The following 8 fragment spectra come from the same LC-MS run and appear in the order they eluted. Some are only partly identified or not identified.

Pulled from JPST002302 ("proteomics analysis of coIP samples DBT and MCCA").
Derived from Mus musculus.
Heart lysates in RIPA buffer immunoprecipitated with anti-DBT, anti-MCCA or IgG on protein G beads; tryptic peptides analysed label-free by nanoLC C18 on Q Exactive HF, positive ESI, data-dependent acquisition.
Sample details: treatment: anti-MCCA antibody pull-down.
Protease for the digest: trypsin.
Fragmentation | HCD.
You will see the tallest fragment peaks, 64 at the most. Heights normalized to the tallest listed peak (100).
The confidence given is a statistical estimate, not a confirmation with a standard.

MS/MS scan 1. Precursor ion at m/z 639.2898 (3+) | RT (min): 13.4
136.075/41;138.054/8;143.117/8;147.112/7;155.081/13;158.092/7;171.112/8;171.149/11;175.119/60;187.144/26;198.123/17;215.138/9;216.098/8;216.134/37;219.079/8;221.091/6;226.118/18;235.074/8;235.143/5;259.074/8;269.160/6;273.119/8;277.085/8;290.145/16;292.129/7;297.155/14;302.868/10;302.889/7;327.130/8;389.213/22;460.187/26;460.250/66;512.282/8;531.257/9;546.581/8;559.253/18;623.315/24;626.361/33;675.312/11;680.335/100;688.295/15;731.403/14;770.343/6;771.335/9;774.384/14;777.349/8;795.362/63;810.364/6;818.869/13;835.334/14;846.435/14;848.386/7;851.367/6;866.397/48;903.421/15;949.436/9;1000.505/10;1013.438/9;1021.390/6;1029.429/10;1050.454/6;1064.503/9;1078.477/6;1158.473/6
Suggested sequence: SKPGAAM(ox)VEM(diox)ADGYAVDR, probability 90%
Cleavages seen: 12 of 17
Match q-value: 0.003
Precursor neutral mass: 1914.848 Da
Assigned peaks:
ion	m/z
y1	175.119
y2	290.145
y3	389.213
y4	460.250
y5	623.315
y6	680.335
y7	795.362
y8	866.397
y9	1029.429
y10	1158.473
b2	216.134
b6	512.282
b10	1050.454
y1-17	158.092
y2-17	273.119
y7-18	777.349
y8-18	848.386
b2-18	198.123
int AV-28	143.117
int PG	155.081
int AV	171.112
int AM(ox)	219.079
int GY	221.091
int PGA	226.118
int M(diox)A	235.074
int GYA	292.129
int PGAA	297.155
Imm-Y	136.075

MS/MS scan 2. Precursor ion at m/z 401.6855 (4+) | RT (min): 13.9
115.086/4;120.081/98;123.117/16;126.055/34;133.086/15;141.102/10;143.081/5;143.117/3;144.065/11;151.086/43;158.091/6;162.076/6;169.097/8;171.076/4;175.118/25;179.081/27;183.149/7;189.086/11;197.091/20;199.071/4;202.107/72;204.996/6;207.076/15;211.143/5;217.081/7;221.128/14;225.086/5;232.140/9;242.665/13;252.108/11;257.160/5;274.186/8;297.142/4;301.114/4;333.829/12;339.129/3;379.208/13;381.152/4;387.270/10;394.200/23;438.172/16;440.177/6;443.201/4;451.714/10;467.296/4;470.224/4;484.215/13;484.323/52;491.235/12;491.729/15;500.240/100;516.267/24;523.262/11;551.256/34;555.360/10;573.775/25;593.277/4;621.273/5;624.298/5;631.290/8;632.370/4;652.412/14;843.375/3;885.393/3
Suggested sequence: (ac)-QADTFPDRDHFGR, probability 85%
Cleavages seen: 11 of 12
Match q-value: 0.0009
Precursor neutral mass: 1602.713 Da
Assigned peaks:
ion	m/z
y1	175.118
y2	232.140
y3	379.208
y4	516.267
y5	631.290
y6(2+)	394.200
y7(2+)	451.714
y8(2+)	500.240
y8(3+)	333.829
y9(2+)	573.775
y10(2+)	624.298
b1	171.076
y1-17	158.091
y7-17	885.393
y7-17(2+)	443.201
y8-18(2+)	491.235
y8-17(2+)	491.729
b2-17	225.086
b3-18	339.129
b4-18	440.177
a1	143.081
int DT-28	189.086
int DT-18	199.071
int DT	217.081
int PDRD	484.215
int PDRDH	621.273
Imm-F	120.081

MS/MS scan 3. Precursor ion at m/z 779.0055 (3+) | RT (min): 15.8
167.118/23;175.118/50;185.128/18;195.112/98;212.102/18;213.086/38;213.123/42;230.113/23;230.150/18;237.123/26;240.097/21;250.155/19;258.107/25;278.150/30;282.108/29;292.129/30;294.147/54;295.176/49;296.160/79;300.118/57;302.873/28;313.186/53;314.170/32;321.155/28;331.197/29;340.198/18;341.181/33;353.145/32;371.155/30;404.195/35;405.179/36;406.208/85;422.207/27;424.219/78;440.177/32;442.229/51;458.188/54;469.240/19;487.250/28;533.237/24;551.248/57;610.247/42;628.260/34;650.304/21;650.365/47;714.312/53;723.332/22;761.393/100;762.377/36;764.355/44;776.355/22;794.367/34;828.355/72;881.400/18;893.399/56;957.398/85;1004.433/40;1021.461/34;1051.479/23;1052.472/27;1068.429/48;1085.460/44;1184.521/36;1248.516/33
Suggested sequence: (ac)-LGTQPDSASSTYQENYEQM(ox)K, probability 90%
Cleavages seen: 11 of 19
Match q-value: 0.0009
Precursor neutral mass: 2333.995 Da
Assigned peaks:
ion	m/z
y2	294.147
y3	422.207
y4	551.248
y5	714.312
y6	828.355
y7	957.398
y8	1085.460
y9	1248.516
b2	213.123
b3	314.170
b4	442.229
y2-64	230.150
y3-18	404.195
y3-17	405.179
y4-64	487.250
y4-18	533.237
y6-64	764.355
y7-64	893.399
y8-64	1021.461
y8-17	1068.429
y9-64	1184.521
b2-18	195.112
b3-18	296.160
b4-18	424.219
b7-18	723.332
b8-18	794.367
b9-18	881.400
a2	185.128
int PDS-18	282.108
int PDS	300.118
int PDSA	371.155
int PDSAS	458.188

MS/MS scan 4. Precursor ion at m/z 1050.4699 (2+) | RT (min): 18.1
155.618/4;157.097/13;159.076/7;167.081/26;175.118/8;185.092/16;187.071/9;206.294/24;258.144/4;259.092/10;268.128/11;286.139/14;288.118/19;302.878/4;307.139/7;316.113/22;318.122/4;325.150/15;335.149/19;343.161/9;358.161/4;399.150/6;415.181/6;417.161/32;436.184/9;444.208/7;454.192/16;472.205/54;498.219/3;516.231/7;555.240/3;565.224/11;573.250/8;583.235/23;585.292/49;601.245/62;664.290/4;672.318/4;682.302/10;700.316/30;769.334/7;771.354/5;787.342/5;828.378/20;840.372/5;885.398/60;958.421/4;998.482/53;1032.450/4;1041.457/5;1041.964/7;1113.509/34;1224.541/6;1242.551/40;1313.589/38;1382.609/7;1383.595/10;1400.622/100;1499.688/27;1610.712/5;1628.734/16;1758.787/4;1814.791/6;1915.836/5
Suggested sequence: (ac)-AATGEEVSAEDLGGADLHC(cam)R, probability 85%
Cleavages seen: 18 of 19
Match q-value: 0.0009
Precursor neutral mass: 2098.925 Da
Assigned peaks:
ion	m/z
y1	175.118
y2	335.149
y4	585.292
y6	771.354
y7	828.378
y8	885.398
y9	998.482
y10	1113.509
y11	1242.551
y12	1313.589
y14	1499.688
y17	1814.791
y18	1915.836
y18(2+)	958.421
b2	185.092
b3	286.139
b4	343.161
b5	472.205
b6	601.245
b7	700.316
b8	787.342
b15	1400.622
b17	1628.734
y2-17	318.122
y11-18	1224.541
y13-17	1383.595
b2-18	167.081
b3-18	268.128
b4-18	325.150
b5-18	454.192
b6-18	583.235
b7-18	682.302
b8-18	769.334
b9-18	840.372
b15-18	1382.609
b17-18	1610.712
a2	157.097
a3	258.144
a5	444.208
a6	573.250
a7	672.318
precursor-18(2+)	1041.457
precursor-17(2+)	1041.964
int TG	159.076
int GE	187.071
int EE	259.092
int TGE	288.118
int GEE	316.113
int EEV	358.161
int GEEV	415.181
int TGEE	417.161

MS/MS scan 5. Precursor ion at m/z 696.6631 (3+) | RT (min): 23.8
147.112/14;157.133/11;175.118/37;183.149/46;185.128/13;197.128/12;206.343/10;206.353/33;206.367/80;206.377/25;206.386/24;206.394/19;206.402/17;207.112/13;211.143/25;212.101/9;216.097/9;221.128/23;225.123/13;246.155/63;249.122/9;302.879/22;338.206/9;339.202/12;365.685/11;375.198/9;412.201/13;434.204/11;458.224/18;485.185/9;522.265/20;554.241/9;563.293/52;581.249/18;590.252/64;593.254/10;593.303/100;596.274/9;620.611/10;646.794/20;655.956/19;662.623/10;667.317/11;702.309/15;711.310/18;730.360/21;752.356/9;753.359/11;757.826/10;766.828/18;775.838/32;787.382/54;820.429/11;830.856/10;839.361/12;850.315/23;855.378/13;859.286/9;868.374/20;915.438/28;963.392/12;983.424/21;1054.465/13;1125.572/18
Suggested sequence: IPLSQEEIPLQGHAFEAR, carrying an iron(III) ion in place of three protons (+52.911 Da) at an undetermined site, probability 90%
Precursor neutral mass: 2086.967 Da
Assigned peaks:
ion	m/z
y1	175.118
y2	246.155
y3	375.198
y4	522.265
y5	593.303
y6	730.360
y6(2+)	365.685
y7	787.382
y8	915.438
y8(2+)	458.224
y10	1125.572
y10(2+)	563.293
y14(2+)	839.361
b2	211.143
b7	850.315
b8	963.392
y14-17(2+)	830.856
a2	183.149
int SQ	216.097
int PLQ	339.202

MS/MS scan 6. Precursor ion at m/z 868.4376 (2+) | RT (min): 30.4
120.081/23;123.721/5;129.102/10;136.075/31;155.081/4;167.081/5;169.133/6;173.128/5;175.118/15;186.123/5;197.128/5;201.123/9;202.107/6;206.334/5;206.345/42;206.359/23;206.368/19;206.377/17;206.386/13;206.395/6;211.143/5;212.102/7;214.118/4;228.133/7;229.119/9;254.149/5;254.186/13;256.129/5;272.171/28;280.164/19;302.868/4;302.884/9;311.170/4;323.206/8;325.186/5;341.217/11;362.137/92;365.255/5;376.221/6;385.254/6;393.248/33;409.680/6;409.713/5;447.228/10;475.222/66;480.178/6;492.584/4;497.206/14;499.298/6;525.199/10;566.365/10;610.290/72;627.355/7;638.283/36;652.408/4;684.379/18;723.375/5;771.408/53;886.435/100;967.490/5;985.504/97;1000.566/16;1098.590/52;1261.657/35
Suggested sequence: LPC(triox)IYLVDSGGANLPR, probability 90%
Cleavages seen: 13 of 15
Precursor neutral mass: 1734.861 Da
Assigned peaks:
ion	m/z
y1	175.118
y2	272.171
y3	385.254
y4	499.298
y6	627.355
y7	684.379
y8	771.408
y9	886.435
y10	985.504
y11	1098.590
y12	1261.657
b2	211.143
b3	362.137
b4	475.222
b5	638.283
y10-18	967.490
a4	447.228
a5	610.290
int NL	228.133
int NLP	325.186
int YLV	376.221
int PC(triox)IY	525.199
Imm-Y	136.075

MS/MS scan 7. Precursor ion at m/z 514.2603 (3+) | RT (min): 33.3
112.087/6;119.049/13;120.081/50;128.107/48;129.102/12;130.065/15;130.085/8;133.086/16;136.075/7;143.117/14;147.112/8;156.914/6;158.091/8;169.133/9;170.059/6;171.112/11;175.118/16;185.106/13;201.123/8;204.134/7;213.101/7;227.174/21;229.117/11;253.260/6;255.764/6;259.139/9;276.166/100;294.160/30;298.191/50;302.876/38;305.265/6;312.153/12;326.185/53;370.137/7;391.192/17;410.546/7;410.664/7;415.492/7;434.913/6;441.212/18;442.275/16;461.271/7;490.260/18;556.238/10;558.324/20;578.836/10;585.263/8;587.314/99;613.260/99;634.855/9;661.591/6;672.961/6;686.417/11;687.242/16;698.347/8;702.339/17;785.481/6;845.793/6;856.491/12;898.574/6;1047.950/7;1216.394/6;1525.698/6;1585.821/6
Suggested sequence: (+26)-LWDDGIIDPVDTR, probability 90%
Cleavages seen: 10 of 12
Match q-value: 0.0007
Precursor neutral mass: 1539.759 Da
Assigned peaks:
ion	m/z
y1	175.118
y2	276.166
y3	391.192
y4	490.260
y5	587.314
y5(2+)	294.160
y6	702.339
b2	326.185
b3	441.212
b4	556.238
b5	613.260
y1-17	158.091
y2-17	259.139
a2	298.191
a5	585.263
int GI-28	143.117
int GI	171.112
int ID-28	201.123
int II	227.174
int ID	229.117
int DPV	312.153
Imm-R-17	112.087

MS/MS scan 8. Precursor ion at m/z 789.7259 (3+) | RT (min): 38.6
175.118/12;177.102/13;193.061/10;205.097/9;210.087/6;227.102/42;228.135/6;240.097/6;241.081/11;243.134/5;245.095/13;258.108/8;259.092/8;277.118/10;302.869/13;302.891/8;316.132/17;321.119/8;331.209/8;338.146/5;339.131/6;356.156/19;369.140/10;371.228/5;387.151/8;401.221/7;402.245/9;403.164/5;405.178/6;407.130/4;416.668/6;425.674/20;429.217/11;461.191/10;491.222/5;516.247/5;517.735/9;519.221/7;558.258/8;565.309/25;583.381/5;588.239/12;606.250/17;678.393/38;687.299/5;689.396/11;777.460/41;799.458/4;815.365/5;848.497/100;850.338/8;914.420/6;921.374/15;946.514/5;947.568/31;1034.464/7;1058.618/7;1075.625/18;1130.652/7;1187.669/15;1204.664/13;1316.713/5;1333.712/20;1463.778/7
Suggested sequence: (ac)-QGQYSPM(ox)AIEEQVAVIYAGVR, probability 80%
Precursor neutral mass: 2366.156 Da
Assigned peaks:
ion	m/z
y1	175.118
y3	331.209
y4	402.245
y5	565.309
y6	678.393
y7	777.460
y8	848.497
y9	947.568
y10	1075.625
y11	1204.664
y12	1333.712
b3	356.156
b4	519.221
b5	606.250
b7	850.338
b8	921.374
b9	1034.464
b2-18	210.087
b3-18	338.146
b3-17	339.131
b5-18	588.239
a4	491.222
int QV	228.135
int EQ-18	240.097
int EE-18	241.081
int IE	243.134
int PM(ox)	245.095
int EQ	258.108
int EE	259.092
int PM(ox)A	316.132
int EEQ-18	369.140
int EEQ	387.151
int SPM(ox)A	403.164
int PM(ox)AI	429.217
int PM(ox)AIE	558.258
int PM(ox)AIEE	687.299